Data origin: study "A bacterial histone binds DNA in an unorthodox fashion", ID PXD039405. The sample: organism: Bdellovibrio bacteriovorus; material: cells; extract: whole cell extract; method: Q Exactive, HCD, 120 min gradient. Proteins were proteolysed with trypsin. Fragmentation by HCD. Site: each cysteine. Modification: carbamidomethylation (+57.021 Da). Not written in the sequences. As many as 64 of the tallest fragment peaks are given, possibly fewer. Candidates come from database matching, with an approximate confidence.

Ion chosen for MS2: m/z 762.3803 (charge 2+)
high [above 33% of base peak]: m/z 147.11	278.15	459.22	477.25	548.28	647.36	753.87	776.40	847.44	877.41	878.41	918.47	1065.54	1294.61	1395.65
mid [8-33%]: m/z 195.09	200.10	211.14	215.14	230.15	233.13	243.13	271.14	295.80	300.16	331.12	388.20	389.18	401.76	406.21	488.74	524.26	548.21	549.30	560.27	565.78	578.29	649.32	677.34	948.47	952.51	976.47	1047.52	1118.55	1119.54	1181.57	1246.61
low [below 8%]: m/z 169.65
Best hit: KTNDFAAEVAAQMK
Estimated confidence: confident
Chemical formula: C65H106N18O22S | Error: +0.7 ppm | Matched intensity: 79% | Cleavages seen: 12 of 13 | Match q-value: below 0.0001 | From protein: Elongation factor Ts (tsf, P61331) | Residues: 293-306 | Protein's organism: Bdellovibrio bacteriovorus | Observed mass: 1522.746 Da | Residues whose order the peaks leave open: N3-D4
Interpreted peaks: y1 147.11, AQ internal 200.10, b2 230.15, AAQ internal 271.14, y2 278.15, y3-H2O 388.20, y3-NH3 389.18, y3 406.21, b4 459.22, y4 477.25, b9^2 488.74, b10^2 524.26, y5 548.28, y6 647.36, precursor-NH3^2 753.87, y7 776.40, y8 847.44, b8 877.41, b8+i 878.41, y9 918.47, b9 976.47, b10 1047.52, y10 1065.54, b11 1118.55, b12 1246.61, y12 1294.61, y13 1395.65